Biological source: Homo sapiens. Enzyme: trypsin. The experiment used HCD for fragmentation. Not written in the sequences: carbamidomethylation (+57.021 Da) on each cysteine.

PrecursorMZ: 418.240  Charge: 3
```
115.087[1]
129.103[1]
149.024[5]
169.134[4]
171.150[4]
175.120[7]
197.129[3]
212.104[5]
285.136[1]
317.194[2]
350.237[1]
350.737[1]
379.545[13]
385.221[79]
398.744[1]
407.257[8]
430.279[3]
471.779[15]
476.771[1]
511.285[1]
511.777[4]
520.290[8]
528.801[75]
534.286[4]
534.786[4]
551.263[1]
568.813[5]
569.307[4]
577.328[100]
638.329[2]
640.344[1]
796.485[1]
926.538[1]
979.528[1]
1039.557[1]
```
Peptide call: VPNENIRLAAR, probability 90%
Chemical formula: C53H93N19O16
Calculated monoisotopic mass: 1251.7048 Da
Intensity explained: 86%
Cleavages seen: 8 of 10
Species: Homo sapiens
Order not shown by the fragments: I6-R7
Explained peaks:
175.120 → y1
317.194 → y3
430.279 → y4
350.237 → y6²⁺
407.257 → y7²⁺
471.779 → y8²⁺
528.801 → y9²⁺
577.328 → y10²⁺
385.221 → y10³⁺
197.129 → b2
796.485 → y7-NH3
398.744 → y7-NH3²⁺
520.290 → y9-NH3²⁺
568.813 → y10-NH3²⁺
169.134 → a2
212.104 → internal PN